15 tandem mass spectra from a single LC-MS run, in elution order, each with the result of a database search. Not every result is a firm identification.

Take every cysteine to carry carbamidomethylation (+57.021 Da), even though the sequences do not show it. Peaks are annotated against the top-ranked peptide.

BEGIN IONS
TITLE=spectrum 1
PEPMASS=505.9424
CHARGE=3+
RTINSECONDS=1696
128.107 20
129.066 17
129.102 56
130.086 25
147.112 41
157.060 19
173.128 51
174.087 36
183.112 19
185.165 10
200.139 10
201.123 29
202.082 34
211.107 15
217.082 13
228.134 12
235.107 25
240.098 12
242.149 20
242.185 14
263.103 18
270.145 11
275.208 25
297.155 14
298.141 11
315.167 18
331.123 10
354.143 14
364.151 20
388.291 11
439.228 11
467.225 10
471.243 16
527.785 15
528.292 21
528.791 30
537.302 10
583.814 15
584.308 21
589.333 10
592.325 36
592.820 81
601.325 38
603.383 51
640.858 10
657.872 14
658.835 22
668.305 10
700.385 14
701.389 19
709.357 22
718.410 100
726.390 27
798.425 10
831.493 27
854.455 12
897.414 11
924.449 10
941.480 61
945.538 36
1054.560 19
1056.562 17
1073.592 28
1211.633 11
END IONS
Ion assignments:
- y1+ +K, 147.112
- y2+ +K, 275.208
- y3+ +L, 388.291
- y5+ +SQ, 603.383
- y6+ +D, 718.410
- y7+ +I, 831.493
- y8+ +N, 945.538
- y9+ +Q, 1073.592
- y9++, 537.302
- y10++ +Q, 601.325
- y11++ +L, 657.872
- y12++ +S, 701.389
- b2+ +NS, 202.082
- b3+ +L, 315.167
- y1-H2O+, 129.102
- y1-NH3+, 130.086
- y9-NH3+, 1056.562
- y9-H2O++, 528.292
- y9-NH3++, 528.791
- y10-H2O++, 592.325
- y10-NH3++, 592.820
- b3-H2O+, 297.155
- b3-NH3+, 298.141
- b6-NH3+, 668.305
- a2+, 174.087
- internal-SL-CO, 173.128
- internal-SL-H2O, 183.112
- internal-NI-CO, 200.139
- internal-SL, 201.123
- internal-NI, 228.134
- internal-LQ, 242.149
- internal-LK, 242.185
- internal-DSQ, 331.123
Proposed peptide: NSLQQNIDSQLKK - 0.99
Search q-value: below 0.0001 | Protein's organism: Saccharomyces cerevisiae | Precursor neutral mass: 1514.805 Da

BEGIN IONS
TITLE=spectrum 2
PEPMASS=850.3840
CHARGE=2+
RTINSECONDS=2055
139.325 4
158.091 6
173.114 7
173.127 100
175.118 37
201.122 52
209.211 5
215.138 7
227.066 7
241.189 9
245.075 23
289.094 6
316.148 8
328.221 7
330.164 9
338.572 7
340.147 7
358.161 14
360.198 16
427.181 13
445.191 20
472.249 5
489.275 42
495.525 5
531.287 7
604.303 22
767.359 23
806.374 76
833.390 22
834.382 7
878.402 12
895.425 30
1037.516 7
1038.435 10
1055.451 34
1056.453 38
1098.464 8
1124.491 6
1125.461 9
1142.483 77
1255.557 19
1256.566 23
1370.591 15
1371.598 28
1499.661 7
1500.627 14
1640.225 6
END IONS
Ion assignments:
- y1+ +R, 175.118
- y4+ +NTV, 489.275
- y5+ +D, 604.303
- y6+ +Y, 767.359
- y7+ +Q, 895.425
- y8+ +C, 1055.451
- y9+ +S, 1142.483
- y10+ +L, 1255.557
- y11+ +D, 1370.591
- b2+ +SL, 201.122
- b3+ +E, 330.164
- b4+ +D, 445.191
- y1-NH3+, 158.091
- y4-NH3+, 472.249
- y7-NH3+, 878.402
- y9-NH3+, 1125.461
- b4-H2O+, 427.181
- a2+, 173.127
- internal-ED-H2O, 227.066
- internal-ED, 245.075
- internal-CQ, 289.094
- internal-DLS, 316.148
- internal-LED-H2O, 340.147
- internal-LED, 358.161
- y8+ isotope, 1056.453
- y10+ isotope, 1256.566
Proposed peptide: SLEDLSCQYDNTVR - 0.99
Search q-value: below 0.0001 | Protein's organism: Saccharomyces cerevisiae | Precursor neutral mass: 1698.753 Da

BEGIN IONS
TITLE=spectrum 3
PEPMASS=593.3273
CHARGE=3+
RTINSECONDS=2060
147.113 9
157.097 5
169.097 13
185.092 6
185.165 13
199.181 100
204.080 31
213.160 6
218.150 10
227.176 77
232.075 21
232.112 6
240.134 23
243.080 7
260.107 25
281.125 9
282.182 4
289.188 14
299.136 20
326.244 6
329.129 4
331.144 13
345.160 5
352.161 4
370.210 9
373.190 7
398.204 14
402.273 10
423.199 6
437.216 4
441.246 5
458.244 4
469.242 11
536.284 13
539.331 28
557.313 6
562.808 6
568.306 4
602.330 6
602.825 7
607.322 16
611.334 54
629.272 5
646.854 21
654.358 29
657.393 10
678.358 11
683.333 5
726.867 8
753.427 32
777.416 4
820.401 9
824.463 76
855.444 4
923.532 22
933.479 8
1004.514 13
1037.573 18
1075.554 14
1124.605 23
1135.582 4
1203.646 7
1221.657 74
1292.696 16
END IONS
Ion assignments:
- y1+ +K, 147.113
- y2+ +A, 218.150
- y3+ +A, 289.188
- y4+ +L, 402.273
- y5+ +H, 539.331
- y7+ +VD, 753.427
- y8+ +A, 824.463
- y9+ +V, 923.532
- y10+ +N, 1037.573
- y11++ +S, 562.808
- y12+ +P, 1221.657
- y12++, 611.334
- y13+ +A, 1292.696
- y13++, 646.854
- y14++ +C, 726.867
- b2+ +IL, 227.176
- b3+ +V, 326.244
- b5+ +CA, 557.313
- b6+ +P, 654.358
- b8+ +SN, 855.444
- b11+ +VAV, 1124.605
- y12-H2O+, 1203.646
- y12-H2O++, 602.330
- y12-NH3++, 602.825
- a2+, 199.181
- internal-PS-CO, 157.097
- internal-AP, 169.097
- internal-PS, 185.092
- internal-LV-CO, 185.165
- internal-CA-CO, 204.080
- internal-LV, 213.160
- internal-CA, 232.075
- internal-VC-CO, 232.112
- internal-VC, 260.107
- internal-PSN-H2O, 281.125
- internal-PSN, 299.136
- internal-CAP, 329.129
- internal-VCA, 331.144
- internal-VDH, 352.161
- internal-LVC, 373.190
- internal-PSNV, 398.204
- internal-AVDH, 423.199
- internal-DHLA, 437.216
- internal-PSNVA, 469.242
- internal-PSNVAV, 568.306
Proposed peptide: ILVCAPSNVAVDHLAAK - 0.99
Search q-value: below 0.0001 | Protein's organism: Saccharomyces cerevisiae | Precursor neutral mass: 1776.960 Da

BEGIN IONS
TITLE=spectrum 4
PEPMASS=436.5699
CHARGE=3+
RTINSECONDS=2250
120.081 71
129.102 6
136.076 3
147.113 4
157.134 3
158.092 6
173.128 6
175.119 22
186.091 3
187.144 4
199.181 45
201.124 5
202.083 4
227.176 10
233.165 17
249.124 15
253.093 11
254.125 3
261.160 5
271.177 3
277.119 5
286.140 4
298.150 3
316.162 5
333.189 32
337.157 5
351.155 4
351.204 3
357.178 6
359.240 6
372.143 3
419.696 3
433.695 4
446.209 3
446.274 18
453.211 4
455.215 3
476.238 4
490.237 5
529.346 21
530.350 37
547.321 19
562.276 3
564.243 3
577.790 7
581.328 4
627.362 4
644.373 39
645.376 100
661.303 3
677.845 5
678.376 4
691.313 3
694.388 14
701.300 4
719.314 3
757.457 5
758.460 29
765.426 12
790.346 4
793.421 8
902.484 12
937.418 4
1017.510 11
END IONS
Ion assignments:
- y1+ +K, 147.113
- y6+, 793.421
- b2+ +LS, 201.124
- y1-H2O+, 129.102
- a2+, 173.128
- immonium F, 120.081
Proposed peptide: LSNSLDDFLRK - 0.90
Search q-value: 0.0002 | Protein's organism: Saccharomyces cerevisiae | Precursor neutral mass: 1306.688 Da

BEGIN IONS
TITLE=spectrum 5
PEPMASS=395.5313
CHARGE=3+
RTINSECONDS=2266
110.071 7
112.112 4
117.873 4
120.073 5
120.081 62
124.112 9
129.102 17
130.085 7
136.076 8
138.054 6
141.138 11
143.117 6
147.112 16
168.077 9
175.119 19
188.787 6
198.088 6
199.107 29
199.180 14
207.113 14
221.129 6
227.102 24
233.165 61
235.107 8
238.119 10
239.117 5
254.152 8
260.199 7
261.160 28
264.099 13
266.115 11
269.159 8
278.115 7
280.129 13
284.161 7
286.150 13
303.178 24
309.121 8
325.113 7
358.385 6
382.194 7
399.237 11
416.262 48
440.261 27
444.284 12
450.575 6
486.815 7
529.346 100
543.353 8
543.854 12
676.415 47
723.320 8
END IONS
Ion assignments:
- y1+ +R, 175.119
- y2+ +Q, 303.178
- y3+ +I, 416.262
- y2-NH3+, 286.150
- y3-NH3+, 399.237
- immonium H, 110.071
Proposed peptide: KHVEDCIQR - 0.90
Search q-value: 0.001 | Protein's organism: Saccharomyces cerevisiae | Precursor neutral mass: 1183.572 Da

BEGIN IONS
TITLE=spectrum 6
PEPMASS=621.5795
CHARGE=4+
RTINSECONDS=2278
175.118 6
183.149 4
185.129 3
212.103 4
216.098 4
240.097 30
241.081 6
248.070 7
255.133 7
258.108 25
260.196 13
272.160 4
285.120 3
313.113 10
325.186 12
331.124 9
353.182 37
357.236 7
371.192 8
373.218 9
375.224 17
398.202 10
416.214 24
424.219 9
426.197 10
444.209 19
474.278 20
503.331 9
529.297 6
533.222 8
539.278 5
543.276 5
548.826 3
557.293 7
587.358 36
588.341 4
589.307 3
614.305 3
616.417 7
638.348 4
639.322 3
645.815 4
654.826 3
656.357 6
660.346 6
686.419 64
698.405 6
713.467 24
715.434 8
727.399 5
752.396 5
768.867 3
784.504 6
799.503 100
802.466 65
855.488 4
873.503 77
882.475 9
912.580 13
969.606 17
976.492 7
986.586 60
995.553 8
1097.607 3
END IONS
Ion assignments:
- y1+ +R, 175.118
- y4+ +SLK, 503.331
- y5+ +I, 616.417
- y6+ +P, 713.467
- y6++, 357.236
- y7+ +A, 784.504
- y8++ +Y, 474.278
- y10++ +PM, 588.341
- y19++++, 557.293
- b11++, 654.826
- b13++ +PM, 768.867
- b7-H2O++, 424.219
- b11-H2O++, 645.815
Proposed peptide: EKDELLHVQDTPMYAPISLKR - 0.90
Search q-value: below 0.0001 | Protein's organism: Saccharomyces cerevisiae | Precursor neutral mass: 2482.289 Da

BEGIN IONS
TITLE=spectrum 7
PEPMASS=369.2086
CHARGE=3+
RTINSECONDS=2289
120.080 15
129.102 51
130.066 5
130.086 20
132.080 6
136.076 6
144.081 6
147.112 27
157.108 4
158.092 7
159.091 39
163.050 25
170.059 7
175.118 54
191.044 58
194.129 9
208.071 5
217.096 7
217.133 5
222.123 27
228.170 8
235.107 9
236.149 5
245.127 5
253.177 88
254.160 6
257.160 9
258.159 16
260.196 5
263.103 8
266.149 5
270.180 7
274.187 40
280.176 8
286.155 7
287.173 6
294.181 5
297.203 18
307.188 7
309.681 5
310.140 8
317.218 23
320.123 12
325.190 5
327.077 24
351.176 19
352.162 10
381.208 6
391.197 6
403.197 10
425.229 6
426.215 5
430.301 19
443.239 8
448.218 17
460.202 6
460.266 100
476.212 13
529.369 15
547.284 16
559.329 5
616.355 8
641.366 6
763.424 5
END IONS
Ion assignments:
- y1+ +R, 175.118
- b4+, 460.266
- b5++ +L, 287.173
- y1-H2O+, 157.108
- y1-NH3+, 158.092
- b4-NH3+, 443.239
- b4-NH3++, 222.123
Proposed peptide: KTMVLTDAAR - 0.35
Precursor neutral mass: 1104.604 Da

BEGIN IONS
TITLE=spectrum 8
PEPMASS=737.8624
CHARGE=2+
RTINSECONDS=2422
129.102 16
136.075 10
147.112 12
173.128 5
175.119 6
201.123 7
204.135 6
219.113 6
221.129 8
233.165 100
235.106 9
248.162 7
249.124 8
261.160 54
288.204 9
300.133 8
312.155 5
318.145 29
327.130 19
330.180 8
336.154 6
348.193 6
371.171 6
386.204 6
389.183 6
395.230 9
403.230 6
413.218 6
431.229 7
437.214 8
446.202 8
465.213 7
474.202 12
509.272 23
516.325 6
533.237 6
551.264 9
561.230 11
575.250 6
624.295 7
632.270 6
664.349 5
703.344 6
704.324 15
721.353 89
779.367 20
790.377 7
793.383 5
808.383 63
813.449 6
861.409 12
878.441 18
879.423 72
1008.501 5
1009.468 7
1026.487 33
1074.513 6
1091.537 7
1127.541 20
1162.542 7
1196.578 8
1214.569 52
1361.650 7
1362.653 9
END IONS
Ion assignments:
- y1+ +K, 147.112
- y2+ +T, 248.162
- y3+ +F, 395.230
- y4+ +N, 509.272
- y5+ +D, 624.295
- y6+ +P, 721.353
- y7+ +S, 808.383
- y8+ +A, 879.423
- y9+ +F, 1026.487
- y10+ +T, 1127.541
- y11+ +S, 1214.569
- y12+ +F, 1361.650
- b2+ +IF, 261.160
- b3+ +S, 348.193
- y1-H2O+, 129.102
- y6-H2O+, 703.344
- y6-NH3+, 704.324
- y7-H2O+, 790.377
- y8-H2O+, 861.409
- y9-NH3+, 1009.468
- b3-H2O+, 330.180
- b4-H2O+, 431.229
- a2+, 233.165
- internal-FA, 219.113
- internal-TF-CO, 221.129
- internal-FS, 235.106
- internal-TF, 249.124
- internal-FST-H2O, 318.145
- internal-PDN, 327.130
- internal-FST, 336.154
- internal-PDNF, 474.202
- internal-PDNFT, 575.250
- y12+ isotope, 1362.653
Proposed peptide: IFSTFASPDNFTK - 0.99
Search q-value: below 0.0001 | Protein's organism: Saccharomyces cerevisiae | Precursor neutral mass: 1473.710 Da

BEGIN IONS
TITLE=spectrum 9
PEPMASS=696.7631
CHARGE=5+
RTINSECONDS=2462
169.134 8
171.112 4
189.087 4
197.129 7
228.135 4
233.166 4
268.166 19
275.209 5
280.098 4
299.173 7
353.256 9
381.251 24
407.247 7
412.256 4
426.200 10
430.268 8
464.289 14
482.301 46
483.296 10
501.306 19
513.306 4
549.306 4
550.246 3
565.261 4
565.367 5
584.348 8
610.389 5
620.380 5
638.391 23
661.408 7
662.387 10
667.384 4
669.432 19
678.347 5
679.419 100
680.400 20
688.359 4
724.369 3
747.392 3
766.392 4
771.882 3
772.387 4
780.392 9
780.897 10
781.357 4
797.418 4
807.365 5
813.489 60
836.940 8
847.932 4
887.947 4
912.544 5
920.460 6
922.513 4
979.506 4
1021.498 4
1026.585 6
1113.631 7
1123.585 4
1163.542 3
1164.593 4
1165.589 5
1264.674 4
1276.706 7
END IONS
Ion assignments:
- y2+ +KK, 275.209
- y7+, 813.489
- y7++, 407.247
- y8+ +V, 912.544
- y9+ +N, 1026.585
- y10+ +S, 1113.631
- y11+ +Y, 1276.706
- y14++ +TSE, 797.418
- y15++ +T, 847.932
- b2+ +LG, 171.112
- b5+ +SEY, 550.246
- b6+ +K, 678.347
- b14++, 780.392
- b15++ +L, 836.940
- b14-NH3++, 771.882
- internal-LNA, 299.173
- internal-LNAL, 412.256
- internal-PVND, 426.200
- internal-PVNDIK, 667.384
- b14-NH3++ isotope, 772.387
- b14++ isotope, 780.897
Proposed peptide: LGSEYKPNKDELNALLTTSEYSNVPVNDIKK - 0.90
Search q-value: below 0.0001 | Protein's organism: Saccharomyces cerevisiae | Precursor neutral mass: 3478.779 Da

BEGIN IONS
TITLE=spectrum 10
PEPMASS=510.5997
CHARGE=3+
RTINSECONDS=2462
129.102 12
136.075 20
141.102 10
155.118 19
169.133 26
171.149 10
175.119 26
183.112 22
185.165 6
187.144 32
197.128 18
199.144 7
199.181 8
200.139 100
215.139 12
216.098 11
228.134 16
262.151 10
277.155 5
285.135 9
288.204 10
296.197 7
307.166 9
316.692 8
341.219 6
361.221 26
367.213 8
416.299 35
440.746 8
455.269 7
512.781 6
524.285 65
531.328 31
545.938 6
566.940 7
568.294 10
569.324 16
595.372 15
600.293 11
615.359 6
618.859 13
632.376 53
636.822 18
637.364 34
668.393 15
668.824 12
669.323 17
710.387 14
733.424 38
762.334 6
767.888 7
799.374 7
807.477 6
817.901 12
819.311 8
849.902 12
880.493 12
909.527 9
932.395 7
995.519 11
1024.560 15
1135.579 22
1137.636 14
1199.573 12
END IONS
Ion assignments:
- y1+ +R, 175.119
- y2+ +S, 262.151
- y3+ +V, 361.221
- y4+ +Y, 524.285
- y5+ +I, 637.364
- y7+ +GI, 807.477
- b2+ +TL, 215.139
- y6-NH3+, 733.424
- y6-NH3++, 367.213
- b2-H2O+, 197.128
- b7-H2O+, 762.334
- a2+, 187.144
- immonium Y, 136.075
Proposed peptide: TLEEYSGIIYVSR - 0.99
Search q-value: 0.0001 | Protein's organism: Saccharomyces cerevisiae | Precursor neutral mass: 1528.777 Da

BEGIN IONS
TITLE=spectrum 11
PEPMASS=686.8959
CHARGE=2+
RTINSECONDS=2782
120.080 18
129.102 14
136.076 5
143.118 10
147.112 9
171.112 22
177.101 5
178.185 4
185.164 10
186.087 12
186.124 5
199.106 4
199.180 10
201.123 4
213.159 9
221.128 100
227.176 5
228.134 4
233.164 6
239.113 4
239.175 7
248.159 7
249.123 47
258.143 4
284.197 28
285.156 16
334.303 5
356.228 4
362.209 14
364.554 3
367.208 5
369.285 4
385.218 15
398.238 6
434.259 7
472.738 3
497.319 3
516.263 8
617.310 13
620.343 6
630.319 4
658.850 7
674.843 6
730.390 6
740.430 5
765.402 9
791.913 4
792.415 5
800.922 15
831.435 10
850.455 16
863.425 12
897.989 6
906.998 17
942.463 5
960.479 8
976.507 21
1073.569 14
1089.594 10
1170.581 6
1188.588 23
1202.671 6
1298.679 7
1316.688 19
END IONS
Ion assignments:
- y1+ +K, 147.112
- y4+ +STV, 434.259
- y5+ +W, 620.343
- y7+ +NE, 863.425
- y8+ +I, 976.507
- y9+ +I, 1089.594
- y10+ +L, 1202.671
- b2+ +VA, 171.112
- b3+ +L, 284.197
- y1-H2O+, 129.102
- a2+, 143.118
Proposed peptide: VALIINEWSTVK - 0.99
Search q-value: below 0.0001 | Protein's organism: Saccharomyces cerevisiae | Precursor neutral mass: 1371.777 Da

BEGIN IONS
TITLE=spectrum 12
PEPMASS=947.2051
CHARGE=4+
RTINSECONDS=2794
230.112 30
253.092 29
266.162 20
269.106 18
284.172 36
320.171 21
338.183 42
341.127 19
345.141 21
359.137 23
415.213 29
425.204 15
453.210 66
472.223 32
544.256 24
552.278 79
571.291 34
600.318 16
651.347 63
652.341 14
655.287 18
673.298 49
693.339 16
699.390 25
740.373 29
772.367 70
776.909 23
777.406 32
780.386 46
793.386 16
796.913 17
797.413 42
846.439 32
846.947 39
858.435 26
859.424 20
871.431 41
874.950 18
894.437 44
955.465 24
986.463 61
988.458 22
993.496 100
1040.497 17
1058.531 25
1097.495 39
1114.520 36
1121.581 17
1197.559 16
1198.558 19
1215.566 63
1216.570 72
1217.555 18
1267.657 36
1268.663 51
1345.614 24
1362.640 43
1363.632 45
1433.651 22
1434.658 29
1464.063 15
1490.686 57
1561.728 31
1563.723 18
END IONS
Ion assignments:
- y2+ +HK, 284.172
- y3+ +M, 415.213
- y4+ +E, 544.256
- y5+ +E, 673.298
- y6+ +V, 772.367
- y7+ +V, 871.431
- y8+ +D, 986.463
- y9+ +Q, 1114.520
- y10+ +T, 1215.566
- y11+ +F, 1362.640
- y12+ +A, 1433.651
- y13+ +G, 1490.686
- y14+ +A, 1561.728
- y20++, 1097.495
- b3+ +SLH, 338.183
- b4+ +D, 453.210
- b5+ +V, 552.278
- b6+ +V, 651.347
- b7+ +E, 780.386
- b8+ +N, 894.437
- b9+ +V, 993.496
- b10+ +K, 1121.581
- b13++ +PTC, 740.373
- b14++ +L, 796.913
- b15++ +V, 846.439
- b16++ +G, 874.950
- y2-H2O+, 266.162
- y5-H2O+, 655.287
- y10-H2O+, 1197.559
- y10-NH3+, 1198.558
- y11-NH3+, 1345.614
- b3-H2O+, 320.171
- b19-NH3++, 1040.497
- internal-TQ, 230.112
- internal-HD, 253.092
- internal-MH, 269.106
- internal-PTC-H2O, 341.127
- internal-TQD, 345.141
- internal-PTC, 359.137
- internal-PTCL, 472.223
- internal-PTCLV, 571.291
- b15++ isotope, 846.947
- y10+ isotope, 1216.570
- y11+ isotope, 1363.632
- y12+ isotope, 1434.658
Proposed peptide: SLHDVVENVKPTCLVGCSTQAGAFTQDVVEEMHK - 0.99
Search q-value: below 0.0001 | Protein's organism: Saccharomyces cerevisiae | Precursor neutral mass: 3784.791 Da

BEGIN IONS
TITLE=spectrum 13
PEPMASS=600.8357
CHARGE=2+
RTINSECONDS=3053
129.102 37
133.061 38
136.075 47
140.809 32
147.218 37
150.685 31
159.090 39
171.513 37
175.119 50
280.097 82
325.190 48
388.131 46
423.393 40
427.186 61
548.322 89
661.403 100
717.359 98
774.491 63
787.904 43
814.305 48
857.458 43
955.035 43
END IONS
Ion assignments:
- y1+ +R, 175.119
- y4+ +IYP, 548.322
- y5+ +I, 661.403
- y6+ +L, 774.491
- b4+, 427.186
- immonium Y, 136.075
Proposed peptide: [Gln->pyro-Glu]-QDSILIIYPR - 0.90
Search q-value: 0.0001 | Protein's organism: Saccharomyces cerevisiae | Precursor neutral mass: 1199.657 Da

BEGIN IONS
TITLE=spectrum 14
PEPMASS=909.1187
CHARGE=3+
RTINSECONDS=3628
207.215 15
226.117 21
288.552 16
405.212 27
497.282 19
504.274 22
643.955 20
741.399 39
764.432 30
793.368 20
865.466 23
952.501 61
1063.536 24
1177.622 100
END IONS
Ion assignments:
- y3+ +TER, 405.212
- y4+ +V, 504.274
- y6+ +FI, 764.432
- y7+ +T, 865.466
- y8+ +S, 952.501
- y10+ +PQ, 1177.622
- b7+, 741.399
- y9-NH3+, 1063.536
- internal-PQ, 226.117
Proposed peptide: IPGLCTVLETFDSDPQSTFIVTER - 0.90
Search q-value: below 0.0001 | Protein's organism: Saccharomyces cerevisiae | Precursor neutral mass: 2724.334 Da

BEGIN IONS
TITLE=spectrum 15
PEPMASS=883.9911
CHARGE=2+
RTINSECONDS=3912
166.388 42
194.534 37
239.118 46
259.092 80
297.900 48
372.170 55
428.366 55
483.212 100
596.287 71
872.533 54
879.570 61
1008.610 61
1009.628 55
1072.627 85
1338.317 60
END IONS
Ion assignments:
- y7+, 872.533
- y9+ +EA, 1072.627
- b4+, 483.212
- b5+ +L, 596.287
Proposed peptide: [Gln->pyro-Glu]-QIEELVEAIVLPM[Oxidation]KR - 0.90
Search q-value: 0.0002 | Protein's organism: Saccharomyces cerevisiae | Precursor neutral mass: 1765.968 Da

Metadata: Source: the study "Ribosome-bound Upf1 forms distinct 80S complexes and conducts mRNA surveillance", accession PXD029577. Taxonomy: Saccharomyces cerevisiae. RNase I-digested lysates; anti-FLAG immunopurification of ribosomes; sucrose cushion pelleting; short SDS-PAGE, in-gel trypsin digestion; nanoLC C18 reversed-phase, 60 min gradient; data-dependent HCD MS/MS on Orbitrap Fusion Lumos or Q Exactive. Digestion was done with trypsin.